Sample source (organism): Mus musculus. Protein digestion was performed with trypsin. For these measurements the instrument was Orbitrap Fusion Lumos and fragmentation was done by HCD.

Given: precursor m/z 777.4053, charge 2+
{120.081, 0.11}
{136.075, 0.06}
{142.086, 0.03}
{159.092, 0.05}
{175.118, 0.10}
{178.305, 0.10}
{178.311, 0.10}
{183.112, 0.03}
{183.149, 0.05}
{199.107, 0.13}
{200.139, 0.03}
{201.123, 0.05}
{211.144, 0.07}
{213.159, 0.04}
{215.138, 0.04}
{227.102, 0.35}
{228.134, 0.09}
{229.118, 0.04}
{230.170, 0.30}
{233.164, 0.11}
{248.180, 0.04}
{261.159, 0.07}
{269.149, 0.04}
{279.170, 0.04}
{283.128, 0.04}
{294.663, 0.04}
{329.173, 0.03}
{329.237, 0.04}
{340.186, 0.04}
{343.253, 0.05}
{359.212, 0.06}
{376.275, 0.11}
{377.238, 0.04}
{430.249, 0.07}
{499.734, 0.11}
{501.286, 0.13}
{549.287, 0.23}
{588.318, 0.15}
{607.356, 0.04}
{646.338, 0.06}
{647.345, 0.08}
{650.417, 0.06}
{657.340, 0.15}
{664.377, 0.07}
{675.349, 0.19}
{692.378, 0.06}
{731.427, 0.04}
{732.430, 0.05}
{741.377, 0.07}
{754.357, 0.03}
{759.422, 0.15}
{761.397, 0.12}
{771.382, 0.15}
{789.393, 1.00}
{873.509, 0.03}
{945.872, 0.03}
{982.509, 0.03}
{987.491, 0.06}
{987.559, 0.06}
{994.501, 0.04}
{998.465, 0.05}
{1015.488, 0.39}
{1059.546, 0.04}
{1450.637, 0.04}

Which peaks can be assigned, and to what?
[(279.170, "y2"), (359.212, "b1"), (430.249, "b2"), (501.286, "b3"), (588.318, "b4"), (675.349, "b5"), (789.393, "b6"), (1015.488, "b8"), (261.159, "y2-H2O"), (657.340, "b5-H2O"), (771.382, "b6-H2O"), (998.465, "b8-NH3"), (761.397, "a6"), (987.491, "a8"), (340.186, "int. PEI"), (120.081, "imm(F)"), (230.170, "whole tag")]

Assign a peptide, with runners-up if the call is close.
[TMT6plex]-EAASSNPEIFLF
Probability correct: 0.99
Alternatives: n/a

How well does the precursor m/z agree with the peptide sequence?
The calculated value is m/z 777.4061, and the resulting error is -1.0 ppm.

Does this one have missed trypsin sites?
The peptide contains none.

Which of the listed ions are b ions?
b1, b2, b3, b4, b5, b6 and b8.